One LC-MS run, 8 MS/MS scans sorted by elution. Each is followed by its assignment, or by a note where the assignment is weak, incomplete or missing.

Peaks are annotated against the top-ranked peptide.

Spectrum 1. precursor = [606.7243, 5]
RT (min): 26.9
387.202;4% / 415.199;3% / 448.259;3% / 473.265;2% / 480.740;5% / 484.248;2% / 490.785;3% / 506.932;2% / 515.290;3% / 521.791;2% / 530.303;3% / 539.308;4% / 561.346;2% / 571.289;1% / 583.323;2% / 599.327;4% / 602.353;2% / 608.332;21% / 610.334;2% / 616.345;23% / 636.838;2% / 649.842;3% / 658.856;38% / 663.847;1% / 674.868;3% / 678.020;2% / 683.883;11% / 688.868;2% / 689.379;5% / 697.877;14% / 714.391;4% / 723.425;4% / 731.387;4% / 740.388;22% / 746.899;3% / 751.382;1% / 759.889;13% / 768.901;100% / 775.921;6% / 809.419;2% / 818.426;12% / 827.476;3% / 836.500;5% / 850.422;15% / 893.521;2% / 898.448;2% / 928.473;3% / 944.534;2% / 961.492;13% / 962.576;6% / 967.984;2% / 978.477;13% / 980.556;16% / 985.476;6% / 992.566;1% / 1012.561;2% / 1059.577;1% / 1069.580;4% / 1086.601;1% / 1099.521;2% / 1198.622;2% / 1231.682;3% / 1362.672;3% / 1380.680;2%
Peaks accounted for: 515.290 = y9(2+), 1086.601 = y10, 608.332 = y11(2+), 658.856 = y12(2+), 740.388 = y13(2+), 768.901 = y14(2+), 818.426 = y15(2+), 928.473 = y17(2+), 610.334 = b5, 723.425 = b6, 836.500 = b7, 893.521 = b8, 980.556 = b9, 490.785 = b9(2+), 539.308 = b10(2+), 1231.682 = b12, 616.345 = b12(2+), 697.877 = b13(2+), 775.921 = b15(2+), 714.391 = y6-NH3, 827.476 = y7-NH3, 1012.561 = y9-NH3, 1069.580 = y10-NH3, 1198.622 = y11-NH3, 599.327 = y11-H2O(2+), 649.842 = y12-H2O(2+), 731.387 = y13-H2O(2+), 759.889 = y14-H2O(2+), 809.419 = y15-H2O(2+), 967.984 = y18-H2O(2+), 1059.577 = b10-H2O, 530.303 = b10-H2O(2+), 688.868 = b13-H2O(2+), 415.199 = internal PPGY, 571.289 = internal PPGYVG
Hits: {"[+57.0215]-HTVSKLIGSPPGYVGYTEGGQLTEAVRR": "30%", "HTVSK[+57.0215]LIGSPPGYVGYTEGGQLTEAVRR": "30%", "H[+57.0215]TVSKLIGSPPGYVGYTEGGQLTEAVRR": "10%"}
Positional isomers that this scan does not fully resolve.

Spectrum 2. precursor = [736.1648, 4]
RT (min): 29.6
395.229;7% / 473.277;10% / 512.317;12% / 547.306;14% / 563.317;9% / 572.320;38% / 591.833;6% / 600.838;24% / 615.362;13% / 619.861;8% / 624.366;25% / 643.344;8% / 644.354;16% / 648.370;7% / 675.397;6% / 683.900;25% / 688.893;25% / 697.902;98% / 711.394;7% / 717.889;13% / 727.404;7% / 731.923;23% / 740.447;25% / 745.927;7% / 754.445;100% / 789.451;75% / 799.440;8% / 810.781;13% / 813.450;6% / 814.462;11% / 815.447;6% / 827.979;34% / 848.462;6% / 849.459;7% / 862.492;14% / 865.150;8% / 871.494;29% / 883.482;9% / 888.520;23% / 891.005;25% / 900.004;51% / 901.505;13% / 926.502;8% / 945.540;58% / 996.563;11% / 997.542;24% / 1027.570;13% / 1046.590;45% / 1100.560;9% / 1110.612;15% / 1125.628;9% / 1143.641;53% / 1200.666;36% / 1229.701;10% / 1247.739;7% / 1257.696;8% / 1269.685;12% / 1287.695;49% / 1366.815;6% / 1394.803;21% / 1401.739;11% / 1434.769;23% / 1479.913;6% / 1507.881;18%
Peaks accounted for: 547.306 = y5, 789.451 = y7, 395.229 = y7(2+), 888.520 = y8, 945.540 = y9, 473.277 = y9(2+), 1046.590 = y10, 1143.641 = y11, 572.320 = y11(2+), 1200.666 = y12, 600.838 = y12(2+), 1287.695 = y13, 644.354 = y13(2+), 1434.769 = y14, 717.889 = y14(2+), 810.781 = y23(3+), 711.394 = y27(4+), 512.317 = b5, 1247.739 = b12, 624.366 = b12(2+), 1394.803 = b13, 697.902 = b13(2+), 1507.881 = b14, 754.445 = b14(2+), 827.979 = b15(2+), 871.494 = b16(2+), 900.004 = b17(2+), 1027.570 = b20(2+), 1125.628 = y11-H2O, 563.317 = y11-H2O(2+), 591.833 = y12-H2O(2+), 1269.685 = y13-H2O, 862.492 = b8-NH3, 615.362 = b12-H2O(2+), 688.893 = b13-H2O(2+), 745.927 = b14-NH3(2+), 891.005 = b17-H2O(2+)
Hits: {"VGLKNPNRPIASFIFSGPTGVGK[+57.0215]SELAK": "35%"}

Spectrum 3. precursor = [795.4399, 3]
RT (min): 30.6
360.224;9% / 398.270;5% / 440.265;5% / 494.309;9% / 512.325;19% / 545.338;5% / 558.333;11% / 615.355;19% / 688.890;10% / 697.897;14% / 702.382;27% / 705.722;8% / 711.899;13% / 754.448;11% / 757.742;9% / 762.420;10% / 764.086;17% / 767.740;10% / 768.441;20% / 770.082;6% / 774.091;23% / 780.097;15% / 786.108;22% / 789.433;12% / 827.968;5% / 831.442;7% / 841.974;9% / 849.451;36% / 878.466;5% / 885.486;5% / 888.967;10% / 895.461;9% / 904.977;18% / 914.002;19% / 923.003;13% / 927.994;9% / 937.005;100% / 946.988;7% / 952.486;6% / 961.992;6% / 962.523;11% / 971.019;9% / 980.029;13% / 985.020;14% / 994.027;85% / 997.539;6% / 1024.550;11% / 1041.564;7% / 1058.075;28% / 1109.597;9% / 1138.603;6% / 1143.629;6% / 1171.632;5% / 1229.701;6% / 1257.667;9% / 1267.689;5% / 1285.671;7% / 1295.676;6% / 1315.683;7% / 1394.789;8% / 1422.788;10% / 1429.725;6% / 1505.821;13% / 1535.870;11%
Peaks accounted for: 360.224 = y4, 558.333 = y6, 615.355 = y7, 702.382 = y8, 849.451 = y9, 962.523 = y10, 1109.597 = y11, 1295.676 = y13, 1505.821 = y15, 831.442 = y16(2+), 937.005 = y18(2+), 994.027 = y19(2+), 1058.075 = y20(2+), 705.722 = y20(3+), 762.420 = y22(3+), 398.270 = b4, 512.325 = b5, 440.265 = b8(2+), 545.338 = b10(2+), 1422.788 = b13, 711.899 = b13(2+), 1535.870 = b14, 768.441 = b14(2+), 841.974 = b15(2+), 885.486 = b16(2+), 914.002 = b17(2+), 1041.564 = b20(2+), 927.994 = y18-H2O(2+), 985.020 = y19-H2O(2+), 494.309 = b5-H2O, 1394.789 = a13, 789.433 = prec-H2O(3+)
Hits: {"VGLKNPNRPIAS[+27.9949]FIFSGPTGVGK": "85%"}

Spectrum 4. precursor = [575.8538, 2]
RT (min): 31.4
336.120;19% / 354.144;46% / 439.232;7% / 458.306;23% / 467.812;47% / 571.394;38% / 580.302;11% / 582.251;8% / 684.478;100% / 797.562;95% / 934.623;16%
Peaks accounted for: 458.306 = y4, 571.394 = y5, 684.478 = y6, 797.562 = y7, 934.623 = y8, 467.812 = y8(2+), 354.144 = b3, 580.302 = b5
Hits: {"SEHLLLGLLR": "99%"}

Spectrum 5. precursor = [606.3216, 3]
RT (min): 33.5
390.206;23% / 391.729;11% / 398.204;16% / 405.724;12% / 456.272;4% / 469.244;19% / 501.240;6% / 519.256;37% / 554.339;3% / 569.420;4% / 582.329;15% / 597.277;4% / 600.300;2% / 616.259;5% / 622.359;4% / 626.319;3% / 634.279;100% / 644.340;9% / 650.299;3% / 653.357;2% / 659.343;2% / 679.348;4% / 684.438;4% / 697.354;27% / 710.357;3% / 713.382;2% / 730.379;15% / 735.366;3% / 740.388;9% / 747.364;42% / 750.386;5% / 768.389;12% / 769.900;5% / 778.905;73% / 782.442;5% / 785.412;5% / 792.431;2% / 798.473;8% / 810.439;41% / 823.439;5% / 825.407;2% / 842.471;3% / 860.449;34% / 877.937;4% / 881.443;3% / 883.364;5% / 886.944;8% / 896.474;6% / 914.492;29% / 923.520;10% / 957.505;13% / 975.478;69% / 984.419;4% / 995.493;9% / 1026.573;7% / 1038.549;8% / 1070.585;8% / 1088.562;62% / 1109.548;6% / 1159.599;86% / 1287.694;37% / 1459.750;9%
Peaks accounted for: 390.206 = y4, 519.256 = y5, 634.279 = y6, 747.364 = y7, 860.449 = y8, 975.478 = y9, 1088.562 = y10, 1159.599 = y11, 1287.694 = y12, 644.340 = y12(2+), 1459.750 = y13, 730.379 = y13(2+), 778.905 = y14(2+), 842.471 = b7, 957.505 = b8, 1070.585 = b9, 501.240 = y5-H2O, 616.259 = y6-H2O, 769.900 = b14-NH3(2+), 398.204 = internal PD[+57.0215]K, 469.244 = internal PD[+57.0215]KA, 582.329 = internal PD[+57.0215]KAI, 697.354 = internal PD[+57.0215]KAID
Hits: {"FLPD[+57.0215]KAIDLIDEAGSR": "55%", "FLPDK[+57.0215]AIDLIDEAGSR": "35%"}
Positional isomers that this scan does not fully resolve.

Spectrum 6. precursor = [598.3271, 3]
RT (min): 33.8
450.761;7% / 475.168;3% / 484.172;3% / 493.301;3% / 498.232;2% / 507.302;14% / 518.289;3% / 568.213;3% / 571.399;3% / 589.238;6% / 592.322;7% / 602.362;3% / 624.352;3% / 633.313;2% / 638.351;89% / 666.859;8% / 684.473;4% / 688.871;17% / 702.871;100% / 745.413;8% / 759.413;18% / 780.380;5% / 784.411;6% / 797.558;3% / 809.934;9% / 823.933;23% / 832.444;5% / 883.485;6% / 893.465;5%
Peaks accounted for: 518.289 = y4, 633.313 = y5, 780.380 = y6, 893.465 = y7, 450.761 = b7(2+), 507.302 = b8(2+), 638.351 = b10(2+), 702.871 = b11(2+), 759.413 = b12(2+), 823.933 = b13(2+), 809.934 = y13-H2O(2+), 883.485 = b7-NH3, 592.322 = prec-H2O(3+)
Hits: {"RRPYS[+27.9949]VILFDEIEK": "55%", "[+27.9949]-RRPYSVILFDEIEK": "20%"}
Positional isomers that this scan does not fully resolve.

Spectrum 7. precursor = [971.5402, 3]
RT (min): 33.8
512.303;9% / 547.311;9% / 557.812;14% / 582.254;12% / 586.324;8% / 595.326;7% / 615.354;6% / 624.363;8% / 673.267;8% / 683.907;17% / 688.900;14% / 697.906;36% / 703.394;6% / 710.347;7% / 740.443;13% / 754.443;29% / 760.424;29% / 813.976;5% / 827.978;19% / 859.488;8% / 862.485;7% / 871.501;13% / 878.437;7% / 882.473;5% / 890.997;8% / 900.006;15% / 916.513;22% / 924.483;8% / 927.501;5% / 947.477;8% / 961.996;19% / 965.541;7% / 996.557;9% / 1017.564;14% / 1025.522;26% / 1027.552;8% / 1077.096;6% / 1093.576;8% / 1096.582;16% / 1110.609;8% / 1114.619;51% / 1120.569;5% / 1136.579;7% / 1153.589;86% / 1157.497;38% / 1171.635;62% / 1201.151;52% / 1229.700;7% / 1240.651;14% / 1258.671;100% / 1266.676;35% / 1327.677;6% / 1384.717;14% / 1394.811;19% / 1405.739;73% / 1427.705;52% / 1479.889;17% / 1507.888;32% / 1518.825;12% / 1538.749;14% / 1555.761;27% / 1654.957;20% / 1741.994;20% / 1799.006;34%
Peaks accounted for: 547.311 = y5, 703.394 = y6, 760.424 = y7, 859.488 = y8, 916.513 = y9, 1017.564 = y10, 1114.619 = y11, 557.812 = y11(2+), 1171.635 = y12, 586.324 = y12(2+), 1258.671 = y13, 1405.739 = y14, 1518.825 = y15, 1201.151 = y23(2+), 624.363 = b12(2+), 1394.811 = b13, 697.906 = b13(2+), 1507.888 = b14, 754.443 = b14(2+), 1654.957 = b15, 827.978 = b15(2+), 1741.994 = b16, 871.501 = b16(2+), 1799.006 = b17, 900.006 = b17(2+), 1077.096 = b21(2+), 1240.651 = y13-H2O, 862.485 = b8-NH3, 1229.700 = b12-H2O, 615.354 = b12-H2O(2+), 688.900 = b13-H2O(2+), 890.997 = b17-H2O(2+), 1479.889 = a14, 965.541 = prec-H2O(3+)
Hits: {"VGLKNPNRPIASFIFSGPTGVGK[+27.9949]SELAK": "40%"}

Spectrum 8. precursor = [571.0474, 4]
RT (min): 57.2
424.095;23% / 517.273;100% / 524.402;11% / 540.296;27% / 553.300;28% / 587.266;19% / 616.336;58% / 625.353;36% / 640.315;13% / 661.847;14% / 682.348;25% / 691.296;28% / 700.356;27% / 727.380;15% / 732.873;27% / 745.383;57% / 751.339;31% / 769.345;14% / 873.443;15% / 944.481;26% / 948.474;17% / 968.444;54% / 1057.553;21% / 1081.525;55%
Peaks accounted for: 517.273 = y5, 616.336 = y6, 769.345 = y7, 968.444 = y9, 1081.525 = y10, 661.847 = y13(2+), 732.873 = y15(2+), 751.339 = y7-H2O, 587.266 = b6-H2O, 700.356 = b7-H2O
Hits: {"STLTDSLVAAAGIIAQEVAGDVR + an aluminium ion in place of three protons (+23.958 Da) (site open)": "40%"}

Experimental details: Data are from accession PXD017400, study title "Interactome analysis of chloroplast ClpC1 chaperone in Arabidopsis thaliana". The sample was prepared from Arabidopsis thaliana. In vivo substrate trapping of the chloroplast chaperone CLPC1 in Arabidopsis thaliana. Rosette leaf extracts from plants expressing STREPII-tagged CLPC1 wild type or a Walker B trap mutant were affinity purified and analysed by gel-slice LC-MS/MS to find enriched interactors. Strep-Tactin XT affinity purification, SDS-PAGE, 6 gel slices per lane, in-gel trypsin digestion, nanoLC C18 100 min gradient, Q Exactive data-dependent MS/MS. The sample: material: rosette leaf, StrepTactin affinity eluate. Peptides were generated by digestion with trypsin. Mass spectrometer: Q Exactive.